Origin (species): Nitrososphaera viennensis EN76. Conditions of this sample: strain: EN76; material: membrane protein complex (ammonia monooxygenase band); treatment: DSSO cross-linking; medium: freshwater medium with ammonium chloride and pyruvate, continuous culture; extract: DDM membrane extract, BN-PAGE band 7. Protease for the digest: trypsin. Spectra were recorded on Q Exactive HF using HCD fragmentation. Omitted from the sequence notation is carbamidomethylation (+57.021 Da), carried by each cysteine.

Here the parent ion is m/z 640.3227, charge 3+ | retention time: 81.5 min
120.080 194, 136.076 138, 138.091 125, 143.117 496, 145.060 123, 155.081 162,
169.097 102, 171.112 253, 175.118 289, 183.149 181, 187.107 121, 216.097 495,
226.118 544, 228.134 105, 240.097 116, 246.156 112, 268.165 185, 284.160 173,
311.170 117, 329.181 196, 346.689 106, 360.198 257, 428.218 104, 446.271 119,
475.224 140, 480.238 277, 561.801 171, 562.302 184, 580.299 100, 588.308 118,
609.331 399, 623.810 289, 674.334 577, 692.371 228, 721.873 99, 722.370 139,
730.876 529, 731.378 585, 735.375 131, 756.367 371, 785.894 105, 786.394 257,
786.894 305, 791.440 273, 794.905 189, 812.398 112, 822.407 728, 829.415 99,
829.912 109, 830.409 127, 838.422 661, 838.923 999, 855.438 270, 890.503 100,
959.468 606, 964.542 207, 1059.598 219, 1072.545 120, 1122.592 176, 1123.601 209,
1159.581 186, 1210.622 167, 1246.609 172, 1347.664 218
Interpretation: GSVSQLTSSLHSFLDNAR [99%]
Modifications: none
Calculated monoisotopic mass: 1917.9545 Da
Precursor mass error: -4.3 ppm
Backbone bonds with an ion: 16 of 17
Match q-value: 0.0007
Species: Nitrososphaera viennensis
Residues whose order the peaks leave open: G1-S2
Ion assignments:
175.12 → y1
246.16 → y2
360.20 → y3
475.22 → y4
588.31 → y5
735.38 → y6
822.41 → y7
959.47 → y8
480.24 → y8²⁺
1072.55 → y9
1159.58 → y10
580.30 → y10²⁺
1246.61 → y11
623.81 → y11²⁺
1347.66 → y12
674.33 → y12²⁺
730.88 → y13²⁺
794.91 → y14²⁺
838.42 → y15²⁺
145.06 → b2
721.87 → y13-H2O²⁺
785.89 → y14-H2O²⁺
786.39 → y14-NH3²⁺
829.91 → y15-NH3²⁺
226.12 → b3-H2O
169.10 → internal SV-H2O
187.11 → internal SV
216.10 → internal SQ
120.08 → imm(F)
722.37 → y13-H2O²⁺ iso1
731.38 → y13²⁺ iso1
786.89 → y14-NH3²⁺ iso1
830.41 → y15-NH3²⁺ iso1
838.92 → y15²⁺ iso1
Further peaks fit a co-eluting peptide: AVGTLGPISPAVVM(ox)YTVAR, charge 3, m/z 640.02; its peaks: b2 171.11, b3 228.13, b4 329.18, y4 446.27, y5 609.33, y6 756.37, y7 855.44, b11 964.54, y10 1122.59